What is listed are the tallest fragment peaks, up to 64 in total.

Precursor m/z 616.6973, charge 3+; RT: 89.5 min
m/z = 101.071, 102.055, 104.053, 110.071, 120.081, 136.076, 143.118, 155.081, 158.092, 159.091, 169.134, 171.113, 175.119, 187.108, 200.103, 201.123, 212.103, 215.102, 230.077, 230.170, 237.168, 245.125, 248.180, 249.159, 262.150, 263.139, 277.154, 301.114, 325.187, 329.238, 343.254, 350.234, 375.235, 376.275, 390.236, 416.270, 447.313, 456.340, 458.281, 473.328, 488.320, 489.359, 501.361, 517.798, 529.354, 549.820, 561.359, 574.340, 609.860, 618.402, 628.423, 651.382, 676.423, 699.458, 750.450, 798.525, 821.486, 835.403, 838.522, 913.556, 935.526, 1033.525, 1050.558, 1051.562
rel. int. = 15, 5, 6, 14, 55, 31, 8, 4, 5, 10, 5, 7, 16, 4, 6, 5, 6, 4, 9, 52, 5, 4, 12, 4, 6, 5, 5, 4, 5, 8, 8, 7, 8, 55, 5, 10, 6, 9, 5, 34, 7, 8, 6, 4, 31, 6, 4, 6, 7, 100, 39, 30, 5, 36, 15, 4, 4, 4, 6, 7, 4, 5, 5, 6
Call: (tmt)-VSLVAVDNAVYLLSR (99%)
Monoisotopic mass: 1847.0719 Da; Precursor mass error: -1.0 ppm; Intensity explained: 43%; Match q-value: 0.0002; Species: Oreochromis niloticus
Fragment assignments: y1+ (175.12), y2+ (262.15), y3+ (375.24), y4+ (488.32), y5+ (651.38), y6+ (750.45), y7+ (821.49), y8+ (935.53), y9+ (1050.56), b1+ (329.24), b2+ (416.27), b3+ (529.35), b4+ (628.42), b5+ (699.46), b6+ (798.53), b7+ (913.56), y1-NH3+ (158.09), y2-NH3+ (245.13), y9-NH3+ (1033.53), a3+ (501.36), DNA internal (301.11), YLL internal (390.24), Imm-Y (136.08), whole tag (230.17), y9+ 13C (1051.56)

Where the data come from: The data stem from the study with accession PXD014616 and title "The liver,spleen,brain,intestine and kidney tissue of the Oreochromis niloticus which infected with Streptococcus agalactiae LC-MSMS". The biological material was derived from Oreochromis niloticus niloticus. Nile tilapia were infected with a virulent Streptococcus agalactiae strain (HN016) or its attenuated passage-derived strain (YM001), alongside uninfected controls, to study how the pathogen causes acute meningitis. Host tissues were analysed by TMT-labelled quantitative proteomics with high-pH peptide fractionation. Sample details: fraction: 10. Enzymatic digestion was performed using trypsin. Acquired on Q Exactive with HCD.